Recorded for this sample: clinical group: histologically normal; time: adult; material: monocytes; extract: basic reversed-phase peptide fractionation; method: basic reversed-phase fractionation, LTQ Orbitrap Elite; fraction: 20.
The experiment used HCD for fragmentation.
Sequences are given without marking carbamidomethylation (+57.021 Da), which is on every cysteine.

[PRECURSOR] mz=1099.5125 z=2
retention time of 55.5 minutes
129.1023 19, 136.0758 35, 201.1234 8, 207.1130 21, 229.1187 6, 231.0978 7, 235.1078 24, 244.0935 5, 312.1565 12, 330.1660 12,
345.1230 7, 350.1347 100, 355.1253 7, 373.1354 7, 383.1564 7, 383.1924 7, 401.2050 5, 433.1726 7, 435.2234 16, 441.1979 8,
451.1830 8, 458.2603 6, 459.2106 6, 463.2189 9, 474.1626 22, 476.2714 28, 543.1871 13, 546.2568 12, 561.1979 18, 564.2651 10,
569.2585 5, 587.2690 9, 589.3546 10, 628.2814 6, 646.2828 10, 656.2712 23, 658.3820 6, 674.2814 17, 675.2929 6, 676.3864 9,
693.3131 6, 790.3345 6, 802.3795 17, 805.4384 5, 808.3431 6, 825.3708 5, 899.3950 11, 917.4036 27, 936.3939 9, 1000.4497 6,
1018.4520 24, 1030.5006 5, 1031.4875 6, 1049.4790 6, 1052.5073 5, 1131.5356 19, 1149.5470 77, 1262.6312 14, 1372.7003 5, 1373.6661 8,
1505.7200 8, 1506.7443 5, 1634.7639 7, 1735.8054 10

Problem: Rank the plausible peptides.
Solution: YADLTEDQLPSCESLKDTI [0.99]

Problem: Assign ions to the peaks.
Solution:
ion	m/z
y4	476.27
y5	589.35
y6	676.39
y7	805.44
y10	1149.55
y11	1262.63
y13	1505.72
y14	1634.76
y15	1735.81
b2	235.11
b3	350.13
b4	463.22
b5	564.27
b6	693.31
b7	808.34
b8	936.39
b9	1049.48
y3-H2O	330.17
y4-H2O	458.26
y6-H2O	658.38
y10-H2O	1131.54
y12-NH3	1373.67
b5-H2O	546.26
b6-H2O	675.29
b7-H2O	790.33
a2	207.11
a4	435.22
internal SL	201.12
internal DL	229.12
internal TE	231.10
internal DQ	244.09
internal PSC	345.12
internal EDQ-H2O	355.13
internal EDQ	373.14
internal ADLT	401.21
internal DLTE	459.21
internal PSCE	474.16
internal PSCES	561.20
internal PSCESL	674.28
Imm-Y	136.08

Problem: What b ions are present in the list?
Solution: b2, b3, b4, b5, b6, b7, b8 and b9.

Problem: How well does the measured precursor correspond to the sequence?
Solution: Compared with the calculated m/z (1099.5121), the error amounts to +0.4 ppm.

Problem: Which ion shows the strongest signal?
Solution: m/z 350.1347 is assigned as b3, that is, the first 3 residues (YAD), charge 1+.

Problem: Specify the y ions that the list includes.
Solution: y4, y5, y6, y7, y10, y11, y13, y14 and y15.